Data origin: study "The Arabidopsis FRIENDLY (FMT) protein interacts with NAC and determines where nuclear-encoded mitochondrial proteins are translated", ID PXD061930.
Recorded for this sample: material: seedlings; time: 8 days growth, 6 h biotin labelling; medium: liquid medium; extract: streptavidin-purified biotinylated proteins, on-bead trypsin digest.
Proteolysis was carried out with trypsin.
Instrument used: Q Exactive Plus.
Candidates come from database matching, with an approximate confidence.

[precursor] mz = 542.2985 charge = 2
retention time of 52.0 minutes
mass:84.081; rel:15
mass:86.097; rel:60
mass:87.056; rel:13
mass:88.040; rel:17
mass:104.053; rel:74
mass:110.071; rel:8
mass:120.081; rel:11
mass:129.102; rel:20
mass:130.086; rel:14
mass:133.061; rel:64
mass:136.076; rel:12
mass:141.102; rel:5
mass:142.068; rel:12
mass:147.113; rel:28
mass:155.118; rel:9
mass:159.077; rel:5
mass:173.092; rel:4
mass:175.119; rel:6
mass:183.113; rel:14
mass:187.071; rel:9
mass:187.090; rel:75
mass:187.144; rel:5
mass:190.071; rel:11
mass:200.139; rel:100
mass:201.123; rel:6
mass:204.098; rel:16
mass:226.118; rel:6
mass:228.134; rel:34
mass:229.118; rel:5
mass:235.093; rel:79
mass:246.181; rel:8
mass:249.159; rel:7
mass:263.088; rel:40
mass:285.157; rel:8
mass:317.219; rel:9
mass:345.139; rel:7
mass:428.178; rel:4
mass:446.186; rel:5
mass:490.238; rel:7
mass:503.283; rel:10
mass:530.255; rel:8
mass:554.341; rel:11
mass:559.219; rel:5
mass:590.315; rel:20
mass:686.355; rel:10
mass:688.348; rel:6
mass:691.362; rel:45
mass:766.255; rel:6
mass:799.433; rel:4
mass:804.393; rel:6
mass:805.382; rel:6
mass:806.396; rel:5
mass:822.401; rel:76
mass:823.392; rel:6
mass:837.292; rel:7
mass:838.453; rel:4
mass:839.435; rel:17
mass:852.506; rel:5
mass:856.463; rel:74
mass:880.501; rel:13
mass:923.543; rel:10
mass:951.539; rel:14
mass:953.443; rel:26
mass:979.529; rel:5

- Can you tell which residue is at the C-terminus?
  That is asparagine (N).

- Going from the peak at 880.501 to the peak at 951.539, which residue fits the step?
  The spacing of 71.038 matches alanine (A), whose residue mass is 71.037.

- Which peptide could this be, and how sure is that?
  NLGLRPGATAN, high, 99%

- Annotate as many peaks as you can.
  L/I immonium (86.097) | a1+ (87.056) | y1+ (133.061) | y2-NH3+ (187.071) | a2+ (200.139) | y2+ (204.098) | internal-PGA (226.118) | b2+ (228.134) | b3+ (285.157) | y6+ (530.255) | b5+ (554.341) | y7+ (686.355) | y8+ (799.433) | y9-H2O+ (838.453) | y9-NH3+ (839.435) | a9+ (852.506) | y9+ (856.463) | b9+ (880.501) | a10+ (923.543) | b10+ (951.539)

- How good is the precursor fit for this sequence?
  The mass error is -0.7 ppm, as the calculated m/z is 542.2989.

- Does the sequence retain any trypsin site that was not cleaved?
  There are none.

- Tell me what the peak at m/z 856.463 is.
  The signal at m/z 856.463 is annotated y9+: the last 9 residues (GLRPGATAN), charge 1+.